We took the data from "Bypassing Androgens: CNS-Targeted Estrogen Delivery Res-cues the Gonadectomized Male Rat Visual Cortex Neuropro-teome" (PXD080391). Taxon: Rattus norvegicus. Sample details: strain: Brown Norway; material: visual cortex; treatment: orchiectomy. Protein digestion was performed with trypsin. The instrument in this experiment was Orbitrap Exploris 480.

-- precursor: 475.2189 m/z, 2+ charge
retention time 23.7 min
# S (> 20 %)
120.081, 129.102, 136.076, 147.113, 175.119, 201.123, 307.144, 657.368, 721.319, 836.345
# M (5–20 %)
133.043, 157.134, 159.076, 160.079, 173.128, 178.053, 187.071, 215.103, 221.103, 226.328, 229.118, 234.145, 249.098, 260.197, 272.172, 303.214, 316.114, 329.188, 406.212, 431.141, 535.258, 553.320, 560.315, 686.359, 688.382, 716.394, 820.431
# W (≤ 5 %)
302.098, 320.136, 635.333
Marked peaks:
147.11 → y1 +K
307.14 → y2 +C[Carbamidomethyl]
406.21 → y3 +V
535.26 → y4 +E
721.32 → y6 +GE
836.35 → y7 +D
229.12 → b2 +LD
129.10 → y1-H2O
201.12 → a2
302.10 → internal-DGE
316.11 → internal-GEE
431.14 → internal-DGEE
133.04 → imm. C(cam)
Best hit: LDGEEVC[Carbamidomethyl]K (99%)
PTMs: carbamidomethylation on C7 | Monoisotopic mass: 948.4222 Da | Explained intensity: 54% | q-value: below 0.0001 | Taxon: Rattus norvegicus | Neutral mass: 948.423 Da | Order not fixed by the main ion series: G3-E4